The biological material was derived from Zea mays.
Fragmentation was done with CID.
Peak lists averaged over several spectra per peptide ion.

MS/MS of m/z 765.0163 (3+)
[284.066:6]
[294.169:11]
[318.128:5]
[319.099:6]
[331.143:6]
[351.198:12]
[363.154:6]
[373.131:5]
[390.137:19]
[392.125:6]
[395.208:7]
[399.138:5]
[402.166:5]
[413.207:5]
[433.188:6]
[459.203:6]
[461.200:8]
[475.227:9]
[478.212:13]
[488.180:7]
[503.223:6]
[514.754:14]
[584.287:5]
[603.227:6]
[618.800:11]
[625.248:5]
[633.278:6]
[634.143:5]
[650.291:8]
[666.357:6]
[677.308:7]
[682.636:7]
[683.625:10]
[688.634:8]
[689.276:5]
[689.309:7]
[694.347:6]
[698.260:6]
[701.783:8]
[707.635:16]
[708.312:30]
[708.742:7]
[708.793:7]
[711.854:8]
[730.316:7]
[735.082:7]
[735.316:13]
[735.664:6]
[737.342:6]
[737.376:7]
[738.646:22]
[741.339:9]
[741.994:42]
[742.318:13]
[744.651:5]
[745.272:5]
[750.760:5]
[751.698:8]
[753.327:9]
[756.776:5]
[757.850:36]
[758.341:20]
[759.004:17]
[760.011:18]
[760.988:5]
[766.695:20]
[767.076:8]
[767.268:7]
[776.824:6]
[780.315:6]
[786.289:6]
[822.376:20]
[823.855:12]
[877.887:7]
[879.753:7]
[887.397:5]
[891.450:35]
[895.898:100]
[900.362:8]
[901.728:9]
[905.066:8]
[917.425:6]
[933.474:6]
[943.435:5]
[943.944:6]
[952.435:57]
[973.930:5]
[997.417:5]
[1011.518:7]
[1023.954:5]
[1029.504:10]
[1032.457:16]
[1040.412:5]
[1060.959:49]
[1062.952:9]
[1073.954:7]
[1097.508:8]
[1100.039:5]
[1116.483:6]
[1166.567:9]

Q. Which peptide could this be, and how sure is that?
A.
1. ATGC[+57.0215]IFEYDAHHPEGSGIGFK [almost certain]

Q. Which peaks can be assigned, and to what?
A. y3 (351.198), y9 (891.450), y10^2+ (514.754), y12^2+ (618.800), y14^2+ (757.850), y15^2+ (822.376), y16^2+ (895.898), y17^2+ (952.435), y18^2+ (1032.457), y18^3+ (688.634), y19^2+ (1060.959), y19^3+ (707.635), b4 (390.137), b5 (503.223), b6 (650.291), b12^2+ (701.783), b20^2+ (1073.954), y16-NH3^2+ (887.397), y17-H2O^2+ (943.435), y17-NH3^2+ (943.944), y18-NH3^2+ (1023.954), a5 (475.227), p-H2O^3+ (759.004), int(TGC[+57.0215]) (319.099), int(GC[+57.0215]I) (331.143), int(GC[+57.0215]IF) (478.212), y14^2+ 13C (758.341)